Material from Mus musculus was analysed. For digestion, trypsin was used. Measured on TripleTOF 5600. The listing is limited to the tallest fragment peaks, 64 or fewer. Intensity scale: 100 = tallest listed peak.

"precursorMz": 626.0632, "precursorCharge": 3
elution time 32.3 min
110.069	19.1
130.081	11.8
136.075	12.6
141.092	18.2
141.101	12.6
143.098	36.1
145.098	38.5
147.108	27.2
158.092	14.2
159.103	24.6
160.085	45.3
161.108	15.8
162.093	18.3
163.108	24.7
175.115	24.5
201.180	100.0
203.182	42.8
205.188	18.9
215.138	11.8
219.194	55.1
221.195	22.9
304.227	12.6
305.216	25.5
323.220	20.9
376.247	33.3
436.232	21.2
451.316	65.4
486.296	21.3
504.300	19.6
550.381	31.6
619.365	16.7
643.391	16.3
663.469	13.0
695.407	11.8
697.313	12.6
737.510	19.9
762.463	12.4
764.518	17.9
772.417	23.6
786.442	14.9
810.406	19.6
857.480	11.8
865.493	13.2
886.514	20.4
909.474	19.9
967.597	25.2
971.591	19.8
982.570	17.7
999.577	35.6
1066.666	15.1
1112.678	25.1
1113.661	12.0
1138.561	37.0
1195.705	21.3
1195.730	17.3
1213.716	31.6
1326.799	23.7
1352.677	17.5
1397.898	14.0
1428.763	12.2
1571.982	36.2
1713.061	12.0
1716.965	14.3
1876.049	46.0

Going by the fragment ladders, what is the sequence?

Precursor: m/z 626.0632; charge: 3+; neutral mass: 1875.168 Da.

Take water plus a proton (19.018) as the start and read the y series from the C-terminus:
y1 451.316: +432.298 = K(+304.21)
y2 550.381: +99.065 = V
y3 663.469: +113.088 = L/I
y4 764.518: +101.049 = T
MH+ minus the last y ion: 1111.66 = an unread stretch

b ions: N-terminus first, starting mass one proton (1.007):
b1 376.247: +375.240 = A with the terminal +304.21
b2 504.300: +128.053 = Q
b? 886.514: +382.214 = an unread stretch
b? 1112.678: +226.164 = a gap consistent with L/I + L/I
b? 1213.716: +101.038 = T
b? 1326.799: +113.083 = L/I
From: last b ion; to: whole peptide (MH+ - H2O); difference: 531.37 = possibly K(+304.21) + V

Combined: (+304.21)-AQ[382.214 Da][226.164 Da]TLVK(+304.21). These steps give only the mass of each gap. L stands for leucine or isoleucine, which have the same mass.

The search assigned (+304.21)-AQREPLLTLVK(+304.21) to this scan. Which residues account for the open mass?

382.214 = REP (calculated 382.196)
226.164 = LL (calculated 226.168)
Total: 1875.177 Da calculated, 1875.168 Da from the precursor.

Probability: 99%
Fragment annotation: 376.247: b1, 451.316: y1, 486.296: b2-H2O, 504.300: b2, 550.381: y2, 643.391: b3-NH3, 663.469: y3, 764.518: y4, 772.417: b4-NH3, 886.514: b5, 971.591: a6, 982.570: b6-NH3, 999.577: b6, 1112.678: b7, 1195.705: b8-H2O, 1213.716: b8, 1326.799: b9